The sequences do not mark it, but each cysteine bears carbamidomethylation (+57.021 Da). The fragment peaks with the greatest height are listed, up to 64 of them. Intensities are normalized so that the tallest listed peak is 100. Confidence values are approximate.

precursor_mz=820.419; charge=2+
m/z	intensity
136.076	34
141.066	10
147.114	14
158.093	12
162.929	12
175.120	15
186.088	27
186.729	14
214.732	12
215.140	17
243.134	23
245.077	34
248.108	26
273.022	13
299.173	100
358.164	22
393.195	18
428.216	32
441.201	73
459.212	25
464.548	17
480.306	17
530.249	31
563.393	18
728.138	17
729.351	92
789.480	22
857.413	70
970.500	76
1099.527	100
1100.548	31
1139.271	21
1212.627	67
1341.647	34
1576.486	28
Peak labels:
- y1 +R, 175.120
- y3 +SM, 393.195
- y4 +H, 530.249
- y6 +AQ, 729.351
- y7 +Q, 857.413
- y8 +L, 970.500
- y9 +E, 1099.527
- y10 +I, 1212.627
- y11 +E, 1341.647
- b2 +NA, 186.088
- b3 +L, 299.173
- b4 +E, 428.216
- a2, 158.093
- internal LE-CO, 215.140
- internal LE, 243.134
Peptide call: NALEIELQAQHSMR 99%
PTMs: none
Molecular formula: C68H114N22O23S
Backbone bonds with an ion: 10 of 13
Neutral mass: 1638.823 Da

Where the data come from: Sample organism: Homo sapiens. Fragmentation mode: HCD.